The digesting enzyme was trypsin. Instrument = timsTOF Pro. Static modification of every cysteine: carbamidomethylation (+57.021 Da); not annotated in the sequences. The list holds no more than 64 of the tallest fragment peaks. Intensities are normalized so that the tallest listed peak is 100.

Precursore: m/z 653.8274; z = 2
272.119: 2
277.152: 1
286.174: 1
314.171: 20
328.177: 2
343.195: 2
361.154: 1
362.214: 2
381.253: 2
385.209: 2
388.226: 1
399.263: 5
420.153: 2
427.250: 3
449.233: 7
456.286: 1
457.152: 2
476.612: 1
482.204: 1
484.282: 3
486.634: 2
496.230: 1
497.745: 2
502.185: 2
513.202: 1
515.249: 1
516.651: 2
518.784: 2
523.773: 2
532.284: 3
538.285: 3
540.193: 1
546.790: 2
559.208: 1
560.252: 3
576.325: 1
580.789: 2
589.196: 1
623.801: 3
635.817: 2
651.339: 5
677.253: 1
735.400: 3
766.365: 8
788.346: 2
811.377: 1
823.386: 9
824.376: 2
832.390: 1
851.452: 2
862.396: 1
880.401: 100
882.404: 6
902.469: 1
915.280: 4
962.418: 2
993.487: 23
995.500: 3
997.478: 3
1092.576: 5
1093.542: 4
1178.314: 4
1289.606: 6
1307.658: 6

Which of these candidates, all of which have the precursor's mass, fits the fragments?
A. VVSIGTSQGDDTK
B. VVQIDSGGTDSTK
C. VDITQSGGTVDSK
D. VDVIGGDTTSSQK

D - VDVIGGDTTSSQK. Number of matched b and y ions: 3 for A, 0 for B, 1 for C and 10 for D.

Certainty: 99%
Assignments:
| m/z | ion |
|---|---|
| 286.174 | a3 |
| 314.171 | b3 |
| 385.209 | int. DVIG |
| 399.263 | a4 |
| 427.250 | b4 |
| 449.233 | y4 |
| 456.286 | a5 |
| 484.282 | b5 |
| 532.284 | y5-H2O |
| 546.790 | y11²⁺ |
| 651.339 | y6 |
| 766.365 | y7 |
| 823.386 | y8 |
| 862.396 | y9-H2O |
| 880.401 | y9 |
| 993.487 | y10 |
| 1092.576 | y11 |